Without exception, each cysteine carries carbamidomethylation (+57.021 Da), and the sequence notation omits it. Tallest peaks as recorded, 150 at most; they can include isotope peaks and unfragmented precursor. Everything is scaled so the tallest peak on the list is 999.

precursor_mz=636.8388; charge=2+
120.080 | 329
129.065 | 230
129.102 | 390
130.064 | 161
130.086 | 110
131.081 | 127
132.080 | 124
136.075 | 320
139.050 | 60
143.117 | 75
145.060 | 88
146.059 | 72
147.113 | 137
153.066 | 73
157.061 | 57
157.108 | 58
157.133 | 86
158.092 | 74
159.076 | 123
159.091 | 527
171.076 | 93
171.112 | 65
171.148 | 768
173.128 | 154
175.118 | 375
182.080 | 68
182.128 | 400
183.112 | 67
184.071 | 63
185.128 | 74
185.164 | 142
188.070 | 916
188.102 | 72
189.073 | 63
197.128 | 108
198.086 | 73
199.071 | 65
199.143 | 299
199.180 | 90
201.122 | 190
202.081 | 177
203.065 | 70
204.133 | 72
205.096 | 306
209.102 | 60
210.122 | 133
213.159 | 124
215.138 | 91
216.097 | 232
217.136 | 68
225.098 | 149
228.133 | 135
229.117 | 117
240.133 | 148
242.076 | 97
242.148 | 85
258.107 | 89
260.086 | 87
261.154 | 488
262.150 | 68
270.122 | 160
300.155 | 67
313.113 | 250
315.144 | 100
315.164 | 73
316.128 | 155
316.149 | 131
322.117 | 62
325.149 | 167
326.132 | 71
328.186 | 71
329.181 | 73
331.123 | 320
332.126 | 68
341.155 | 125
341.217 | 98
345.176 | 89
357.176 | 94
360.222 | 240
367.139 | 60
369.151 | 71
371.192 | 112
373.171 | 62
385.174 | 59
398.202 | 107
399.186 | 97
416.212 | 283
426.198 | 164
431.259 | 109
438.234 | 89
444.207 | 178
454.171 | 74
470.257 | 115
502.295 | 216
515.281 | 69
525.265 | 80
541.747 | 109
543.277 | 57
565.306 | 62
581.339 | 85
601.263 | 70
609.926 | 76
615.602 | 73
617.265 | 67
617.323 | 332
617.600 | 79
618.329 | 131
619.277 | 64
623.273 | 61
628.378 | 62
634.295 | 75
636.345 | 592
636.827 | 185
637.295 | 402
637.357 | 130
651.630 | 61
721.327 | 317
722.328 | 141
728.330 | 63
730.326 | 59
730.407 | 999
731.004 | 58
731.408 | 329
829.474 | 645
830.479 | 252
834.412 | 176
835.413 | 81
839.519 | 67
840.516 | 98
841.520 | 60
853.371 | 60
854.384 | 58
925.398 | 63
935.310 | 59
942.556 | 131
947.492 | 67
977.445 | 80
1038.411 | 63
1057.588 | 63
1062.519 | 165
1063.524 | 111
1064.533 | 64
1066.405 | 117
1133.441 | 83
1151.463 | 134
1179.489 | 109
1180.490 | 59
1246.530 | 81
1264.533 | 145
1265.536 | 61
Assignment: AGSDLVLDAAVGGK
Conf.: firm, 99%
Mods: none
Calculated monoisotopic mass: 1271.6721 Da
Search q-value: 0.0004
Taxon: Mus musculus
Order not shown by the fragments: A1-G2
Fragment ions: b2 = 129.065; y1-H2O = 129.102; y1-NH3 = 130.086; y1 = 147.113; a3 = 188.102; b3-H2O = 198.086; y2 = 204.133; b3 = 216.097; AVG internal = 228.133; GSD-H2O internal = 242.076; AAV internal = 242.148; DAA internal = 258.107; GSD internal = 260.086; y3 = 261.154; LDA internal = 300.155; b4-H2O = 313.113; SDL internal = 316.149; DLV internal = 328.186; b4 = 331.123; b4 13C = 332.126; DAAV internal = 357.176; y4 = 360.222; LDAA internal = 371.192; GSDL internal = 373.171; a5 = 416.212; b5-H2O = 426.198; y5 = 431.259; b5 = 444.207; y6 = 502.295; a6 = 515.281; b6-H2O = 525.265; b6 = 543.277; y7 = 617.323; y7 13C = 618.329; y8 = 730.407; y8 13C = 731.408; y9 = 829.474; y9 13C = 830.479; y10 = 942.556; y11 = 1057.588

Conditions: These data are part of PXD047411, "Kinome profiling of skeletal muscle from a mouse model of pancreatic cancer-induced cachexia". The sample originates from Mus musculus. The study examines how pancreatic cancer-induced cachexia changes the active kinome of skeletal muscle. Mice received orthotopic pancreatic cancer cells or a sham surgery. Quadriceps muscle was collected when tumour-bearing mice showed cachexia and was profiled by kinase inhibitor bead enrichment and LC-MS/MS. Sample details: strain: C57BL/6J; material: quadriceps muscle; extract: multiplexed kinase inhibitor bead enrichment. The proteins were cleaved with trypsin. MS/MS on Q Exactive HF, fragmentation by HCD.